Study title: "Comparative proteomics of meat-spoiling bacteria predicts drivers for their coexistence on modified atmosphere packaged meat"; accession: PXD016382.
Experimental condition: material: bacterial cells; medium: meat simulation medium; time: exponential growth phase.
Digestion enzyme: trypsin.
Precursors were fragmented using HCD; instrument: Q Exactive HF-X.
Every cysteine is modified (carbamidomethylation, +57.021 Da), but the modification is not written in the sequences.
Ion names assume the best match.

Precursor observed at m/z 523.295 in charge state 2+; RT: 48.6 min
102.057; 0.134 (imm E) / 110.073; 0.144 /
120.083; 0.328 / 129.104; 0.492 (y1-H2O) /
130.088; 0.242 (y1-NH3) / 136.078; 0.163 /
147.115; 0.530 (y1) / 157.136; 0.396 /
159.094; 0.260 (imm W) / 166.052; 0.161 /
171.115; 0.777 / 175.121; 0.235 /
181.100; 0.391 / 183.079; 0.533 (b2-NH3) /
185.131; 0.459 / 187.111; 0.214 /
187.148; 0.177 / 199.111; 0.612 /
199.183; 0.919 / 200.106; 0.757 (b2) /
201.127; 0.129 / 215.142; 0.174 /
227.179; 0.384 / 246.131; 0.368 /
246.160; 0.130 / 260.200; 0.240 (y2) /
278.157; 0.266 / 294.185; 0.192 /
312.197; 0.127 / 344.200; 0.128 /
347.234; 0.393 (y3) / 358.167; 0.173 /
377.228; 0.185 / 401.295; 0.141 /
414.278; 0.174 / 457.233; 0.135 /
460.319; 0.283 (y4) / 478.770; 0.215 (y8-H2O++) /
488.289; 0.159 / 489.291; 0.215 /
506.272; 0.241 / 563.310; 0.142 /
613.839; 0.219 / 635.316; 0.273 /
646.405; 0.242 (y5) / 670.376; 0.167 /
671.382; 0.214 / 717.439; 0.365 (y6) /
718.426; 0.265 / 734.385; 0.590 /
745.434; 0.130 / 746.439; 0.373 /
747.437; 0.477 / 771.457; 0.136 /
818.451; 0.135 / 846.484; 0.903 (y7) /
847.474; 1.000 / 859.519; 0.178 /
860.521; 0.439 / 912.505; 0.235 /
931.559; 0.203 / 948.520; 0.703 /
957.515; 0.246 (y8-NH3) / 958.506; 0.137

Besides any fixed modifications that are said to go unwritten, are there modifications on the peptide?
No modification to report.

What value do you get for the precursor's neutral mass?
A neutral mass of 1044.575 Da follows from (m/z − 1.00728) × 2.

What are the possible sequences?
AQEAWLSLK
ID confidence: very high

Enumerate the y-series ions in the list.
y1, y2, y3, y4, y5, y6 and y7.

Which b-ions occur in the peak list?
b2.

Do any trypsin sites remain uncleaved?
Count: 0.